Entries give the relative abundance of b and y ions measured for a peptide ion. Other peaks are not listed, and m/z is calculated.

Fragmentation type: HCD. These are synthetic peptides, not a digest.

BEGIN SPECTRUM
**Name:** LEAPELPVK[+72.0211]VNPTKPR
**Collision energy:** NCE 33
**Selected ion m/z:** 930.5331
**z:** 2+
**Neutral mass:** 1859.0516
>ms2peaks
175.119, 1528 "y1+" / 243.134, 1519 "b2+" / 272.172, 955 "y2+" / 314.171, 630 "b3+" / 400.267, 179 "y3+" / 411.224, 312 "b4+" / 540.266, 425 "b5+" / 555.835, 187 "y9++"
598.367, 761 "y5+" / 604.362, 1981 "y10++" / 653.350, 417 "b6+" / 660.904, 693 "y11++" / 712.410, 1066 "y6+" / 773.951, 1339 "y13++" / 809.470, 643 "y14++" / 811.478, 1024 "y7+"
1011.595, 980 "y8+" / 1110.663, 476 "y9+" / 1207.716, 10000 "y10+" / 1320.800, 851 "y11+" / 1449.842, 356 "y12+" / 1546.895, 1235 "y13+"
END SPECTRUM

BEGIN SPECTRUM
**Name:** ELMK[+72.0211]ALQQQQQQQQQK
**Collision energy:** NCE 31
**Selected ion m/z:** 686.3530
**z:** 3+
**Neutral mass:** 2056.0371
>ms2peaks
147.113, 9854 "y1+" / 202.119, 320 "y3++" / 243.134, 9468 "b2+" / 266.148, 756 "y4++" / 275.171, 5791 "y2+" / 323.167, 758 "b5++" / 330.177, 5688 "y5++" / 379.709, 417 "b6++"
443.739, 869 "b7++" / 531.289, 5010 "y4+" / 574.291, 4546 "b4+" / 645.328, 10000 "b5+" / 659.347, 7388 "y5+" / 742.384, 223 "y12++" / 758.412, 3545 "b6+" / 787.406, 9443 "y6+"
827.914, 719 "b13++" / 842.442, 738 "y13++" / 886.470, 250 "b7+" / 907.963, 471 "y14++" / 915.464, 9185 "y7+" / 1043.523, 4568 "y8+" / 1171.581, 807 "y9+" / 1299.640, 732 "y10+"
END SPECTRUM

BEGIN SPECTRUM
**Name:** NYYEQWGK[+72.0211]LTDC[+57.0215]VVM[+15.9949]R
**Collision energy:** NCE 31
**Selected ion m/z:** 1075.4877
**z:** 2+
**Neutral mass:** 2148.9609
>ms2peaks
175.119, 5889 "y1+" / 278.114, 8989 "b2+" / 322.154, 3965 "y2+" / 421.223, 3804 "y3+" / 441.177, 10000 "b3+" / 520.291, 1973 "y4+" / 570.219, 3674 "b4+" / 633.813, 1014 "y10++"
698.278, 2703 "b5+" / 790.882, 49 "y12++" / 884.357, 621 "b6+" / 936.935, 184 "y14++" / 941.379, 345 "b7+" / 1141.495, 778 "b8+" / 1266.618, 2006 "y10+" / 1355.627, 156 "b10+"
1452.697, 82 "y11+"
END SPECTRUM

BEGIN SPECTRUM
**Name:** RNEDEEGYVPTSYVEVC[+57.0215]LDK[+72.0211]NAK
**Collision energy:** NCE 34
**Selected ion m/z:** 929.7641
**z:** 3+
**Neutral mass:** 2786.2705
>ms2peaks
147.113, 698 "y1+" / 218.150, 580 "y2+" / 332.193, 840 "y3+" / 497.199, 330 "b8++" / 515.221, 1205 "b4+" / 532.309, 1428 "y4+" / 546.733, 281 "b9++" / 644.263, 266 "b5+"
647.336, 1857 "y5+" / 760.420, 1550 "y6+" / 773.306, 829 "b6+" / 830.328, 2522 "b7+" / 897.951, 1869 "y15++" / 993.391, 5278 "b8+" / 1092.459, 10000 "b9+" / 1290.560, 445 "b11+"
1377.592, 564 "b12+" / 1540.655, 389 "b13+"
END SPECTRUM

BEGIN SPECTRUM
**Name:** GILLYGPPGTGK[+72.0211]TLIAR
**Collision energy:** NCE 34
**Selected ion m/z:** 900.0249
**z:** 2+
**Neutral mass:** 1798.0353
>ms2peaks
171.113, 1500 "b2+" / 175.119, 836 "y1+" / 246.156, 528 "y2+" / 284.197, 5405 "b3+" / 359.240, 334 "y3+" / 397.281, 663 "b4+" / 472.324, 234 "y4+" / 543.319, 1608 "y10++"
560.344, 81 "b5+" / 573.372, 369 "y5+" / 591.846, 6147 "y11++" / 617.366, 59 "b6+" / 620.356, 500 "y12++" / 701.888, 49 "y13++" / 773.488, 147 "y6+" / 830.509, 850 "y7+"
931.557, 418 "y8+" / 988.579, 998 "y9+" / 1085.631, 3560 "y10+" / 1182.684, 6655 "y11+" / 1239.706, 10000 "y12+" / 1402.769, 4983 "y13+" / 1515.853, 706 "y14+" / 1628.937, 84 "y15+"
END SPECTRUM

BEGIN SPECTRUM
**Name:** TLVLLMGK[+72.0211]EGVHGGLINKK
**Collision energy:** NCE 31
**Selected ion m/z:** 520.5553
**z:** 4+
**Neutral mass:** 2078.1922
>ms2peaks
147.113, 9268 "y1+" / 215.139, 10000 "b2+" / 275.208, 1172 "y2+" / 314.207, 3538 "b3+" / 365.235, 1670 "y7++" / 389.251, 2991 "y3+" / 427.292, 2686 "b4+" / 470.268, 1066 "y13+++"
513.949, 1597 "y14+++" / 540.376, 2291 "b5+" / 576.330, 3853 "y11++" / 602.338, 386 "b17+++" / 704.387, 1366 "b13++" / 704.899, 8755 "y13++" / 729.462, 1826 "y7+" / 770.419, 7251 "y14++"
789.440, 124 "b15++" / 826.961, 2847 "y15++" / 866.521, 1539 "y8+" / 928.554, 253 "b8+" / 965.589, 603 "y9+" / 1022.611, 1237 "y10+" / 1151.653, 1246 "y11+"
END SPECTRUM